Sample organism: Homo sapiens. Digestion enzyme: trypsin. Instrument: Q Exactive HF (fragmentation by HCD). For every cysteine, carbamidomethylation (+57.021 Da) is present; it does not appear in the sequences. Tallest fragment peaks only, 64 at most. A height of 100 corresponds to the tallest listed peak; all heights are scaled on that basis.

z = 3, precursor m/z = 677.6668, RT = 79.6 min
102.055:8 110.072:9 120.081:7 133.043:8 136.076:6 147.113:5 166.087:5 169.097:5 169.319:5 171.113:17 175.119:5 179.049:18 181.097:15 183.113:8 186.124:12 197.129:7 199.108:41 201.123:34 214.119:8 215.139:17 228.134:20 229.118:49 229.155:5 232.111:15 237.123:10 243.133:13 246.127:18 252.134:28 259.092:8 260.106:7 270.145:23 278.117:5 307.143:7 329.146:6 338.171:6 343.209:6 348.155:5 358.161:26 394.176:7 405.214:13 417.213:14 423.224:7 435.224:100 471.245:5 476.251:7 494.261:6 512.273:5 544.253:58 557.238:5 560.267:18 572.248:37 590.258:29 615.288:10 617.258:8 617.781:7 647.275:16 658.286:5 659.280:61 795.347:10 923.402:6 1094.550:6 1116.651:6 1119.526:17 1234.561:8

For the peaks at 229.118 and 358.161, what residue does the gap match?
A gap of 129.043 fits glutamate (E), residue mass 129.043.

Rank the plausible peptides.
VEEILNVDPVQHTYSCK
Estimated confidence: near certain, 99%

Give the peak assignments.
229.118 = b2+ | 201.123 = a2+ | 358.161 = b3+ | 560.267 = y9++ | 1119.526 = y9+ | 795.347 = y6+ | 110.072 = imm(H) | 1234.561 = y10+ | 133.043 = imm(C(cam)) | 102.055 = imm(E) | 307.143 = y2+ | 617.781 = y10++ | 394.176 = y3+ | 923.402 = y7+ | 136.076 = imm(Y) | 329.146 = internal-NVD | 658.286 = y5+ | 471.245 = b4+ | 557.238 = y4+ | 147.113 = y1+

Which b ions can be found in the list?
b2, b3 and b4.

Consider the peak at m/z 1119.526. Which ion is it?
Peak m/z 1119.526 -> y9+: the last 9 residues (PVQHTYSCK), charge 1+.

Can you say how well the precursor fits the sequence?
m/z (calc) = 677.6666; error = +0.3 ppm.

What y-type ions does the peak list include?
y1, y2, y3, y4, y5, y6, y7, y9 and y10.